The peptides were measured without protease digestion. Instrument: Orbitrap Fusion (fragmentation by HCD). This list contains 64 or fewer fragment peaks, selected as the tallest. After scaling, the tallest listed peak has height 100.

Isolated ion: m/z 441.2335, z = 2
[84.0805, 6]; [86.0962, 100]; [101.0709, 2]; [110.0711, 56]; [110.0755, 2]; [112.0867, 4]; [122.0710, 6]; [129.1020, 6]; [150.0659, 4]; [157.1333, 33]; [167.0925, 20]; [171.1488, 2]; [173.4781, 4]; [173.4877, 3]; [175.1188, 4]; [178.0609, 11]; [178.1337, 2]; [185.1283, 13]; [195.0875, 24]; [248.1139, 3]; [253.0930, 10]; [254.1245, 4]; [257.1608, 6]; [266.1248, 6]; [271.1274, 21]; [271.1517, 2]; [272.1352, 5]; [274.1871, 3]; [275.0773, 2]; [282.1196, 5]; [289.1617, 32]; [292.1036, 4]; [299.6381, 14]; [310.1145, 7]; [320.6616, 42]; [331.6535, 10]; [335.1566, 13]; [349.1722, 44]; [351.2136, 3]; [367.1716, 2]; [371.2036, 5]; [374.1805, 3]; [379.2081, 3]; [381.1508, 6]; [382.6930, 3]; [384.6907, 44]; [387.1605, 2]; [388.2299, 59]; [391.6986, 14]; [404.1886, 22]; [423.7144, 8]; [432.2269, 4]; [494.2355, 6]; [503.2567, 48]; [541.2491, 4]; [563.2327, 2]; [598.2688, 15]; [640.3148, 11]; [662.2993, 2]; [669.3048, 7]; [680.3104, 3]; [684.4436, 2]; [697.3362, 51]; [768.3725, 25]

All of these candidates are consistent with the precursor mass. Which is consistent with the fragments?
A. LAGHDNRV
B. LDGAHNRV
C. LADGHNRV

A, peptide LAGHDNRV. Ion matches (b and y): 13 for A, 6 for B and 9 for C.

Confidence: near certain
Annotated peaks: 86.0962 [immonium L/I], 110.0711 [immonium H], 112.0867 [immonium R-NH3], 157.1333 [a2], 167.0925 [int(GH-CO)], 185.1283 [b2], 195.0875 [int(GH)], 253.0930 [int(HD)], 257.1608 [y2-NH3], 266.1248 [int(AGH)], 271.1517 [int(NR)], 274.1871 [y2], 310.1145 [int(GHD)], 320.6616 [y5²⁺], 349.1722 [y6²⁺], 351.2136 [a4], 371.2036 [y3-NH3], 374.1805 [b7-NH3²⁺], 379.2081 [b4], 381.1508 [int(AGHD)], 382.6930 [b7²⁺], 384.6907 [y7²⁺], 388.2299 [y3], 432.2269 [p-H2O²⁺], 494.2355 [b5], 503.2567 [y4], 640.3148 [y5], 680.3104 [y6-NH3], 697.3362 [y6], 768.3725 [y7]